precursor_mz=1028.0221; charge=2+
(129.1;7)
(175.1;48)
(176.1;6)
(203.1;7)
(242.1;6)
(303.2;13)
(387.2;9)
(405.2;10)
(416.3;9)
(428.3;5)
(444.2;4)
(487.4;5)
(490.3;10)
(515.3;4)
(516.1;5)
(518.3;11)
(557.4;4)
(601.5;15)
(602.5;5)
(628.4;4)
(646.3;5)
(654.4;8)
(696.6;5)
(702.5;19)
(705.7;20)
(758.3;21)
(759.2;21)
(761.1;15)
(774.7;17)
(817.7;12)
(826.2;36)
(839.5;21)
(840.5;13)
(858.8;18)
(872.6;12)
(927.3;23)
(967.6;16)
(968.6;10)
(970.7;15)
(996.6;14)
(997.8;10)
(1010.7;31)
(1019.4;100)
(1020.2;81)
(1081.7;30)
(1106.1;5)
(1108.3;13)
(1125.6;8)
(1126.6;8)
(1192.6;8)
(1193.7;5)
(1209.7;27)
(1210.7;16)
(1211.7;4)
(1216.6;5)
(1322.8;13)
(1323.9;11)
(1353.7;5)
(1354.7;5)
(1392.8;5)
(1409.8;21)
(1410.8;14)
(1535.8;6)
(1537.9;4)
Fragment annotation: y2+ +KR at 303.2, y3+ +L at 416.3, y4+ +A at 487.4, y5+ +N at 601.5, y6+ +T at 702.5, y7+ +H at 839.5, y8+ +Q at 967.6, y9+ +N at 1081.7, y10+ +Q at 1209.7, y11+ +L at 1322.8, y12+ +S at 1409.8, y12++ at 705.7, y13+ +Q at 1537.9, y14++ +L at 826.2, y16++ +SD at 927.3, b2+ +AM at 203.1, b4+ +SD at 405.2, b5+ +L at 518.3, b6+ +Q at 646.3, b11+ at 1216.6, b12+ +H at 1353.7, y10-NH3+ at 1192.6, y12-NH3+ at 1392.8, y12-H2O++ at 696.6, b4-H2O+ at 387.2, b6-H2O+ at 628.4, a5+ at 490.3, a2+ or y1+ at 175.1, parent-H2O++ at 1019.4, y5+ iso1 at 602.5, y7+ iso1 at 840.5, y8+ iso1 at 968.6, y10-NH3+ iso1 at 1193.7, y10+ iso1 at 1210.7, y11+ iso1 at 1323.9, b12+ iso1 at 1354.7, y12+ iso1 at 1410.8
Call: AMSDLQSLQNQHTNALKR (confident, 99%)
Bond coverage: 14 of 17
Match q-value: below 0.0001
Protein's organism: Mus musculus
Observed mass: 2054.030 Da

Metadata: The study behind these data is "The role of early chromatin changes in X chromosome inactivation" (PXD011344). The material is from Mus musculus. The sample: strain: TX1072 female embryonic stem cell line or derived clone; material: embryonic stem cell nuclear extract; extract: anti-FLAG immunoprecipitation, on-bead digest. The digestion used trypsin. Instrument: Orbitrap Fusion, HCD. Fragments were measured at unit resolution, so match them within 0.5 m/z.